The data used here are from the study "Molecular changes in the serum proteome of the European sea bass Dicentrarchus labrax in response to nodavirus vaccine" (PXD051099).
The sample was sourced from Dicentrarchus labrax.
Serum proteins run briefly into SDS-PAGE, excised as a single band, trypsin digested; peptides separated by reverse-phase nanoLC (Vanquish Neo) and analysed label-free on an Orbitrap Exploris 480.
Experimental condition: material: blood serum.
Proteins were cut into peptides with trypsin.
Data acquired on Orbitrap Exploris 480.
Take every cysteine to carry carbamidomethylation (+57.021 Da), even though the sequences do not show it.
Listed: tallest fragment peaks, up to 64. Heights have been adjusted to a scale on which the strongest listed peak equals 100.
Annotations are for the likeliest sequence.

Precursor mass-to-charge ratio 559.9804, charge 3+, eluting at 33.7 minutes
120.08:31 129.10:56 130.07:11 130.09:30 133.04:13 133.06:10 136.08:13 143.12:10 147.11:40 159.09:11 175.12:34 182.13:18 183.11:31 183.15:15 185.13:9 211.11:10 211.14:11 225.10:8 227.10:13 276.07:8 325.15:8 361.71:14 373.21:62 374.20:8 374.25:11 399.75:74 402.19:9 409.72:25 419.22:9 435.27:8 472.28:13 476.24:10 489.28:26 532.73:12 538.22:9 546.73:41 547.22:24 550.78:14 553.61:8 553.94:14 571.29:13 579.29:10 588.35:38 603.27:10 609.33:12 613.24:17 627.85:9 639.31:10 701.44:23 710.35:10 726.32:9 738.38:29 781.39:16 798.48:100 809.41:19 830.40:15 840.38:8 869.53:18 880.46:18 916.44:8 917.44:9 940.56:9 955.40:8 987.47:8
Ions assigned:
798.48,y7
399.75,y7++
588.35,y5
175.12,y1
738.38,b8
489.28,y4
701.44,y6
809.41,b9
880.46,b10
869.53,y8
609.33,b7
374.25,y3
143.12,a2
627.85,y12++
940.56,y9
435.27,y8++
Assignment: VAT(-h2o)GLGQEAAPLVDKAR
Match probability: 0.80
Lower-ranked matches: anything else (0.20)